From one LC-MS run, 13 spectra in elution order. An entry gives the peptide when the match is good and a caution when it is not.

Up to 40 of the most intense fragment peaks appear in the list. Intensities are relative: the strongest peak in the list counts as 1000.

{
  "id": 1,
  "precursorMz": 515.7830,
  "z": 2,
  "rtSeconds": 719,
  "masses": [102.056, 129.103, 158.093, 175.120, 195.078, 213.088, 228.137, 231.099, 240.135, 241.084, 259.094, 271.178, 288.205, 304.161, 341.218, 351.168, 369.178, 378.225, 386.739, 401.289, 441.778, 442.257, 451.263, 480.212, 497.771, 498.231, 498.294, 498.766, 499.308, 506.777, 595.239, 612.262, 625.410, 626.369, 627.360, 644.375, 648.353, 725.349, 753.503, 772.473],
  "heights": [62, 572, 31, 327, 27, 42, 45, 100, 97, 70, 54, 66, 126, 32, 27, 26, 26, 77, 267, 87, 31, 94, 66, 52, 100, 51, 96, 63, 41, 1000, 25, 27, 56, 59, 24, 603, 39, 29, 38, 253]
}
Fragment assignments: y1 +R 175.120, y2 +L 288.205, y3 +L 401.289, y5 +EN 644.375, y6 +K 772.473, y6++ 386.739, y7++ +E 451.263, b2 +EE 259.094, y1-NH3 158.093, y2-NH3 271.178, y5-H2O 626.369, y6-NH3++ 378.225, y7-H2O++ 442.257, b2-H2O 241.084, b3-H2O 369.178, b5-H2O 612.262, b6-H2O 725.349, a1 102.056, a2 231.099, precursor-H2O++ 506.777, int NL 228.137, int NLL 341.218
Peptide call: EEKENLLR (99%)

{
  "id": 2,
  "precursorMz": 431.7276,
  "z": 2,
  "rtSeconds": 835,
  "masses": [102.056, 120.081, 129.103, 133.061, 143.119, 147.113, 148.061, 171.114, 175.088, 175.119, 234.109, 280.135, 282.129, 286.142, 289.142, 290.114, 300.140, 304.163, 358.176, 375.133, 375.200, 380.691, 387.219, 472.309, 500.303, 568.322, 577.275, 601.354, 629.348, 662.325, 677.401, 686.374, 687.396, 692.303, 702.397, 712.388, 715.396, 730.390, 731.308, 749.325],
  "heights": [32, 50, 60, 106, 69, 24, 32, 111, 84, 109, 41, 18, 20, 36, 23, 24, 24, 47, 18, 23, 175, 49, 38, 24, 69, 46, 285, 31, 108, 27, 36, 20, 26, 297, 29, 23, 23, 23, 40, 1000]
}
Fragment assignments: y1 +E 148.061, b6 568.322, b7 +F 715.396, y6-H2O 686.374, a7 687.396, E immonium 102.056, F immonium 120.081
Peptide call: TGRPVGFE (30%); alternatively other (70%)

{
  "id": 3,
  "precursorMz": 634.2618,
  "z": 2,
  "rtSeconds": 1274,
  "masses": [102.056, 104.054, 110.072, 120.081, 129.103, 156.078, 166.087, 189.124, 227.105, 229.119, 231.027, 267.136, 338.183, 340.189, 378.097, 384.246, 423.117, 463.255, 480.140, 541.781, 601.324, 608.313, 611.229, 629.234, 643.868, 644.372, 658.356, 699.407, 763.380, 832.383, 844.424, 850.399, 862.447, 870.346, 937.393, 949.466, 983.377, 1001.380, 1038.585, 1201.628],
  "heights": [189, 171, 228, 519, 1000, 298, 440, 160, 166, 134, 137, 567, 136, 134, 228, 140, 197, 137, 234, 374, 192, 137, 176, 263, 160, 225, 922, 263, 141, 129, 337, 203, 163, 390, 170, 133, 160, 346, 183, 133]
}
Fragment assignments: y1 +F 166.087, y2 +T 267.136, b6 629.234, b9 +PSG 870.346, b10 +M 1001.380, b6-H2O 611.229, b10-CH4SO 937.393, b10-H2O 983.377, a1 102.056, M immonium 104.054, H immonium 110.072, F immonium 120.081
Peptide call: EHGGM(ox)TPSGMTF (75%); alternatively EH(ox)GGMTPSGMTF (5%); alternatively other (20%)

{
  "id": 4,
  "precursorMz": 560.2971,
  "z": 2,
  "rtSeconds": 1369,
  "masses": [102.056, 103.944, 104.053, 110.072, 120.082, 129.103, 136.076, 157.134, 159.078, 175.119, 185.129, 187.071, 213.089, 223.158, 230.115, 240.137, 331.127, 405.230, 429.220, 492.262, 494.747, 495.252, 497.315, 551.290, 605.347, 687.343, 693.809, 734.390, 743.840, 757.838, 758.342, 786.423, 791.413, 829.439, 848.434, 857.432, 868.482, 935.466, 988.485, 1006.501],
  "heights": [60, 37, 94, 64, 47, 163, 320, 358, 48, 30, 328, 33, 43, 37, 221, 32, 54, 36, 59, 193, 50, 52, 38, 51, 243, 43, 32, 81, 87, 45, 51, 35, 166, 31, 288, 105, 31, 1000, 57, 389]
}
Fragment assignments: y3 +RVM 405.230, y4 +S 492.262, y5 +L 605.347, y6 +E 734.390, y7 +G 791.413, y8 +G 848.434, y9 +S 935.466, y10 +A 1006.501, b2 +IA 185.129, y10-H2O 988.485, y10-H2O++ 494.747, a2 157.134, precursor-H2O++ 551.290, int AS 159.078, int GE 187.071, int SGGE 331.127, E immonium 102.056, M immonium 104.053, y10-H2O++ isotope 495.252
Peptide call: IASGGELSRVM (99%)

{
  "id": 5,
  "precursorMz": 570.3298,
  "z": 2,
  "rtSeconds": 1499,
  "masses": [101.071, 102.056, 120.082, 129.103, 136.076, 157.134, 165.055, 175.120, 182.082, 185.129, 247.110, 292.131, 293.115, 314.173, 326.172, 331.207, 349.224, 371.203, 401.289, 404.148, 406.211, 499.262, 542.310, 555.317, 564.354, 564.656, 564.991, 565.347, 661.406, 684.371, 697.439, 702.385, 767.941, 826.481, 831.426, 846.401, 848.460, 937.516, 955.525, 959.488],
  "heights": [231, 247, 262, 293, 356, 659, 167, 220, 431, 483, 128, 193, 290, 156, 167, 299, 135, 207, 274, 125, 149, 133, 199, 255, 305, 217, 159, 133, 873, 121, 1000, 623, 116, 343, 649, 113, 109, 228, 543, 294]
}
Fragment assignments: y6 697.439, y6++ 349.224, y7 +E 826.481, y8 +E 955.525, b2 +AL 185.129, b3 +E 314.173, b8 937.516, a2 157.134, Q immonium 101.071, E immonium 102.056
Peptide call: ALEEPLRQIA (75%); alternatively other (25%)

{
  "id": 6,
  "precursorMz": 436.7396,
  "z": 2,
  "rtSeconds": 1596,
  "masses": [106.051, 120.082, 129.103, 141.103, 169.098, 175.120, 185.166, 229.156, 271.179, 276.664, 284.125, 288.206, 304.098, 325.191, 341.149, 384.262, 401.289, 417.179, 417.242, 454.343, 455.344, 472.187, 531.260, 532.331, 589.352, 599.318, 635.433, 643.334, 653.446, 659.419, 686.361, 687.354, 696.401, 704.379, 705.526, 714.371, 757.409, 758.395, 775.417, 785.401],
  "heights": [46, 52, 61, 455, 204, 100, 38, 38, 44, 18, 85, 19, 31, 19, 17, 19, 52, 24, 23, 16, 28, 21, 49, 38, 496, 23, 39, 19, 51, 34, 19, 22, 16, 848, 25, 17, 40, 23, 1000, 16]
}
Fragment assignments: y1 +R 175.120, y2 +I 288.206, y3 +I 401.289, y4 +M 532.331, y5 +G 589.352, y6 +D 704.379, y7 +A 775.417, b2 +PA 169.098, b3 +D 284.125, b4 +G 341.149, b5 +M 472.187, y2-NH3 271.179, y3-NH3 384.262, y6-NH3 687.354, y7-H2O 757.409, y7-NH3 758.395, a2 141.103, int DGM 304.098
Peptide call: PADGMIIR (99%)

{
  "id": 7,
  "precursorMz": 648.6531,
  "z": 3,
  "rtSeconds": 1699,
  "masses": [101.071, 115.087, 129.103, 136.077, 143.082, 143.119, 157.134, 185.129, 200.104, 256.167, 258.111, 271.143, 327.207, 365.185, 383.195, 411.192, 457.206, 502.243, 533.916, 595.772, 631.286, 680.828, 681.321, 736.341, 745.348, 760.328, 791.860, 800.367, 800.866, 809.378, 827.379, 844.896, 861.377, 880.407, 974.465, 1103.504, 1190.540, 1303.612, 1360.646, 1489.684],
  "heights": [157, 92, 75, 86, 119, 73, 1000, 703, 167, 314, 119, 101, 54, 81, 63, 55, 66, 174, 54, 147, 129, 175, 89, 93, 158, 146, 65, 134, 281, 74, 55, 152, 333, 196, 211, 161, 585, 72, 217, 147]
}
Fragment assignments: y2 +W(diox)K 365.185, y3 +H 502.243, y4 +E 631.286, y5 +E 760.328, y6 +T 861.377, y7 +L 974.465, y8 +E 1103.504, y9 +S 1190.540, y9++ 595.772, y10 +I 1303.612, y11 +G 1360.646, y11++ 680.828, y12 +E 1489.684, y12++ 745.348, y13++ +Q 809.378, y14++ +A 844.896, y15++ +A 880.407, b2 +AL 185.129, b3 +A 256.167, b4 +A 327.207, y1-H2O 129.103, y12-H2O++ 736.341, y13-H2O++ 800.367, y13-NH3++ 800.866, a2 157.134, int AA-CO 115.087, int AA 143.082, int AQ 200.104, int QE 258.111, int AAQ 271.143, Q immonium 101.071
Peptide call: ALAAQEGISELTEEHW(diox)K (90%)

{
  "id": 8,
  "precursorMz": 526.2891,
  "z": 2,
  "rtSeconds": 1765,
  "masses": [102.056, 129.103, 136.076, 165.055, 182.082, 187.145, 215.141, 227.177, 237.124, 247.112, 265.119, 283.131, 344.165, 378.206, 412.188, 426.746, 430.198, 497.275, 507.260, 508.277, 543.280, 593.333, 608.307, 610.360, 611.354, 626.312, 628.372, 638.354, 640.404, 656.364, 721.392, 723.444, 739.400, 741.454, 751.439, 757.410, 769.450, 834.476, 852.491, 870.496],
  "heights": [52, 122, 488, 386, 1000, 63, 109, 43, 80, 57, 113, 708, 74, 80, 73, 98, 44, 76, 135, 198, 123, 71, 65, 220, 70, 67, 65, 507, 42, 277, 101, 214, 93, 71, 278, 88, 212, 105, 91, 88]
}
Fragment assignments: y1 +Y 182.082, y2 +T 283.131, b4 430.198, b5 +L 543.280, b6 +L 656.364, b7 +L 769.450, b8 +T 870.496, y2-H2O 265.119, y3-H2O 378.206, b4-H2O 412.188, b6-H2O 638.354, b7-H2O 751.439, b8-H2O 852.491, b8-H2O++ 426.746, a1 102.056, a6 628.372, a7 741.454, int LT-CO 187.145, int LT 215.141, int LL 227.177, Y immonium 136.076
Peptide call: EGDKLLLTY (99%)

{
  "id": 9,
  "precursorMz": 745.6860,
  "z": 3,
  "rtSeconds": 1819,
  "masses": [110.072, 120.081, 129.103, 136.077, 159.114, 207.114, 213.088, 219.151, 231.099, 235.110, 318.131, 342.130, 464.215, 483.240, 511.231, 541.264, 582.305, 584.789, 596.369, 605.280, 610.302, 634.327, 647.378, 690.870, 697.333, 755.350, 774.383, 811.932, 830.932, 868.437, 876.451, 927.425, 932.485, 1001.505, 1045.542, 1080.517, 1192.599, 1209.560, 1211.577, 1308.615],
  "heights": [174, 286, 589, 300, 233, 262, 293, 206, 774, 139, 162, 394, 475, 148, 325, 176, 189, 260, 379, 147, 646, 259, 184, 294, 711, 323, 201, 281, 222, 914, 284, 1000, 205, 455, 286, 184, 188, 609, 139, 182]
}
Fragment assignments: y2 +PD 231.099, y3 +S 318.131, y8 927.425, y8++ 464.215, b6 755.350, b7 +L 868.437, b8++ +P 483.240, b9 +D 1080.517, b10 +E 1209.560, b10++ 605.280, b11 +V 1308.615, y2-H2O 213.088, a2 219.151, int PDE 342.130, int PEFH 511.231, int PEFHV 610.302, int PEFHVS 697.333, H immonium 110.072, F immonium 120.081
Peptide call: VFQQHDLPDEVPEFHVSPD (90%)

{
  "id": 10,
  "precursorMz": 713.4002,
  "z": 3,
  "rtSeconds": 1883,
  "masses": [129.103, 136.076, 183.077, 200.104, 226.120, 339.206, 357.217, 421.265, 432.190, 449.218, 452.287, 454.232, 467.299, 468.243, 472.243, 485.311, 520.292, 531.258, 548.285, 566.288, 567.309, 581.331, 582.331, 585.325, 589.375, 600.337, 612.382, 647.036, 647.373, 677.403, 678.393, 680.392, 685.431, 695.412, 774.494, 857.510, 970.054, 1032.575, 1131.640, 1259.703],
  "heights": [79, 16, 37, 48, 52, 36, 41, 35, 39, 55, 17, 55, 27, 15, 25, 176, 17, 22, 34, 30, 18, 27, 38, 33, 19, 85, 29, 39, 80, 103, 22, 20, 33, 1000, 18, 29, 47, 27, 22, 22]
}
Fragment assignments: y5 589.375, y7 +GK 774.494, y9 +EE 1032.575, y10 +V 1131.640, y11 +Q 1259.703, y15++ 857.510, y17++ +PQ 970.054, y17+++ 647.036, b2 +AQ 200.104, y1-H2O 129.103, b2-NH3 183.077, b5-H2O 520.292, y17+++ isotope 647.373
Peptide call: AQPQLELVQVEEGKPVVFK (90%)

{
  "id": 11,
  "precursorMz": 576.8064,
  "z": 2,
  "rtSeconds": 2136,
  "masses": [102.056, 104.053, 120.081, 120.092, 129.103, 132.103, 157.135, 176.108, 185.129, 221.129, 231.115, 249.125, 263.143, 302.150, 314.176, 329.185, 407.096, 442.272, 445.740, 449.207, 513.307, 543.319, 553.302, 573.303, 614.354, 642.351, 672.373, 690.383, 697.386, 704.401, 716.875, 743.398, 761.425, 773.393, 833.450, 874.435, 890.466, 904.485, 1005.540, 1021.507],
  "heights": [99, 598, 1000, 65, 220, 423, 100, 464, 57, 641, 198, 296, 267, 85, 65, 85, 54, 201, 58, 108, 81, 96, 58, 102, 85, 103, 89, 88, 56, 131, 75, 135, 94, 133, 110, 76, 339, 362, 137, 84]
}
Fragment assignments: y1 +L 132.103, y2 +M 263.143, y6 704.401, y7 +E 833.450, y8 +A 904.485, y9 +T 1005.540, b2 +FT 249.125, b4 +AE 449.207, b6 +KI 690.383, b7 +A 761.425, b8 +E 890.466, b8++ 445.740, b9 +M 1021.507, b2-H2O 231.115, b3-H2O 302.150, b6-H2O 672.373, a2 221.129, int IA-CO 157.135, int IA 185.129, int IAE 314.176, int AEK 329.185, int AEKI 442.272, E immonium 102.056, M immonium 104.053, F immonium 120.081
Peptide call: FTAEKIAEML (99%)

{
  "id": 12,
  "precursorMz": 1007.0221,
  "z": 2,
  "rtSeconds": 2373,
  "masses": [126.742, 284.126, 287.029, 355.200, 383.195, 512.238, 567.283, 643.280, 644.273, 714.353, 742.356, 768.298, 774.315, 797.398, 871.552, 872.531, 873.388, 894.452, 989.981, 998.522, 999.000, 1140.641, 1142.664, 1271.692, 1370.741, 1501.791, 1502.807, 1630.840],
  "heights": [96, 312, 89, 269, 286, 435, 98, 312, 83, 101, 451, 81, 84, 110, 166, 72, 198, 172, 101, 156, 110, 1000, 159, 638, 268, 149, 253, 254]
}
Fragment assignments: y7 871.552, y10 +PGD 1140.641, y11 +M 1271.692, y12 +V 1370.741, y13 +M 1501.791, y14 +E 1630.840, b3 +PEG 284.126, b4 +V 383.195, b5 +E 512.238, b6 +M 643.280, b7 +V 742.356, b8 +M 873.388, a4 355.200, a7 714.353, precursor-NH3++ 998.522
Peptide call: PEGVEMVMPGDNVRLEIK (90%)

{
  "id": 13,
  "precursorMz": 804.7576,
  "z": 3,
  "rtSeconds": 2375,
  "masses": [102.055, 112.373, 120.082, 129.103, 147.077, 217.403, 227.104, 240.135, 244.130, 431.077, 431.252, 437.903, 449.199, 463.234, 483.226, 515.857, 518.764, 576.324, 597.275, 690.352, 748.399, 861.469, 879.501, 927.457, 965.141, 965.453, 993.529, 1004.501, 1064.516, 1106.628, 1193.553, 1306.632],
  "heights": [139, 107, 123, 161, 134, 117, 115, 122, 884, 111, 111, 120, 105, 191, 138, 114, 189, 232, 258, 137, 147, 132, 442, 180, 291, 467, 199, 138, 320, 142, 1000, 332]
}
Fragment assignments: y8 879.501, y9 +N 993.529, y10 +L 1106.628, b9 965.453, b9++ 483.226, b10 +V 1064.516, b11 +E 1193.553, b11++ 597.275, b12 +I 1306.632, y8-H2O 861.469, y8-H2O++ 431.252, int PDLH 463.234, E immonium 102.055
Peptide call: AGDIIHDQDVEILNPDLHIATL (90%)

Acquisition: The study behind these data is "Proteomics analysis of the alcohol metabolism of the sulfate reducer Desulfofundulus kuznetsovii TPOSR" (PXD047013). The analysed material came from Desulfofundulus sp. TPOSR. Recorded for this sample: strain: TPOSR (DSM 110707); genome: GCF_011393055.1; material: cells; time: mid-exponential phase. The peptides come from proteins digested with trypsin. The spectra come from Orbitrap Exploris 480, and fragmentation was by HCD.